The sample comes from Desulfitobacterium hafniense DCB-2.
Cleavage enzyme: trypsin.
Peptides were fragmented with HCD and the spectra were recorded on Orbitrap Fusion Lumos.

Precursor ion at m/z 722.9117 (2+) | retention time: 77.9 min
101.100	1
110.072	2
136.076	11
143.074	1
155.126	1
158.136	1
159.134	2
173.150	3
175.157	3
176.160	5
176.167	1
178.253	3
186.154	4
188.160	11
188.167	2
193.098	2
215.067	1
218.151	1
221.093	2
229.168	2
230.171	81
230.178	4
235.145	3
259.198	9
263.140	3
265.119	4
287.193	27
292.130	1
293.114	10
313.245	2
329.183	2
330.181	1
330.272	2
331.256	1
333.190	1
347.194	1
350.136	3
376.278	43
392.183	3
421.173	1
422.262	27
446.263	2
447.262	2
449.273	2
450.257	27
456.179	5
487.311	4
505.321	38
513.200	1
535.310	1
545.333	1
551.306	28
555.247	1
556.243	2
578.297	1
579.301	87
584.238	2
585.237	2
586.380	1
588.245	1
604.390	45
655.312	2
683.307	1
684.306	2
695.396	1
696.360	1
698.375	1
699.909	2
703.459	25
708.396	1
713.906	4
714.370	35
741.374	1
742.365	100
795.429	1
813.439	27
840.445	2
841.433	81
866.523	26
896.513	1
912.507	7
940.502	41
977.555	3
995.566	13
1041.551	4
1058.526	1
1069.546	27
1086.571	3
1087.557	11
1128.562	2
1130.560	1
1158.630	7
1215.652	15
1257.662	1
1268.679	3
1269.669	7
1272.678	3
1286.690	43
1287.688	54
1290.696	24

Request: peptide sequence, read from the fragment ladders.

Precursor record: m/z 722.9117 | charge 2+ | neutral mass 1443.809 Da.

y series, reading in from the C-terminus, initial value water plus a proton (19.018):
y1 376.278: +357.260 = K(+229.16)
y2 505.321: +129.043 = E
y3 604.390: +99.069 = V
y4 703.459: +99.069 = V
y5 866.523: +163.064 = Y
y6 995.566: +129.043 = E
y7 1158.630: +163.064 = Y
MH+ - last y ion: 286.19 = G with the terminal +229.16

b ions, from the N-terminus, starting at a proton (1.007):
b1 287.193: +286.186 = G with the terminal +229.16
b2 450.257: +163.064 = Y
b3 579.301: +129.044 = E
b4 742.365: +163.064 = Y
b5 841.433: +99.068 = V
b6 940.502: +99.069 = V
b7 1069.546: +129.044 = E
From the final b ion to the full peptide (MH+, water subtracted): 357.26 = K(+229.16)

The matched sequence, (tmt)-GYEYVVEK(tmt), has a theoretical mass of 1443.802 Da.

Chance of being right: 99%
Explained peaks:
b4: 742.365
b3: 579.301
b5: 841.433
tag ion: 230.171
y3: 604.390
y1: 376.278
b6: 940.502
y2: 505.321
a4: 714.370
a3: 551.306
b7: 1069.546
b1: 287.193
a5: 813.439
a2: 422.262
b2: 450.257
y5: 866.523
y4: 703.459
y6: 995.566
Imm-Y: 136.076
internal YE: 293.114
a1: 259.198
y7: 1158.630
a6: 912.507
internal YEY: 456.179
parent-H2O^2: 713.906
y2-H2O: 487.311
a7: 1041.551
internal YE-CO: 265.119
internal YV-CO: 235.145
y6-H2O: 977.555
internal YV: 263.140
internal EYV: 392.183
internal YEYV: 555.247
y3-H2O: 586.380